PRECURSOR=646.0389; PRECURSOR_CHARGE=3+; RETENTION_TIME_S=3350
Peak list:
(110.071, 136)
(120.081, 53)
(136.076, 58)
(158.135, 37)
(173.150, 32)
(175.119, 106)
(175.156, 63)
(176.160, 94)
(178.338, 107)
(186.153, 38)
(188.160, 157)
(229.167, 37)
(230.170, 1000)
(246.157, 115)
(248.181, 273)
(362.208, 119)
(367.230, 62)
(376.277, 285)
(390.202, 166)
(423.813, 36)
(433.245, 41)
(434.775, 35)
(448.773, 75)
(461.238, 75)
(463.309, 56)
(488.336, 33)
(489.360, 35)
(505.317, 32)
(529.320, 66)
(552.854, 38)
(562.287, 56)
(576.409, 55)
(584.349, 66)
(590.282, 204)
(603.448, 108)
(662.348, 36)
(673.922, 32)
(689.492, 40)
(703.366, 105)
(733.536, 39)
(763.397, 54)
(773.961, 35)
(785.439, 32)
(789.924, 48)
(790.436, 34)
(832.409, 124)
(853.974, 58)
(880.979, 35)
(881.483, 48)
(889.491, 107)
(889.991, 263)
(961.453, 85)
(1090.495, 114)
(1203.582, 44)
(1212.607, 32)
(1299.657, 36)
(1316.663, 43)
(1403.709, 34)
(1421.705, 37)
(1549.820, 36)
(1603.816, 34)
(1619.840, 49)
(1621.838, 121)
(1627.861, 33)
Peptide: unknown

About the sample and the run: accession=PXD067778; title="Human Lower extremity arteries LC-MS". Species of origin: Homo sapiens. Digestion: trypsin. Run on TripleTOF 5600, fragmented with HCD.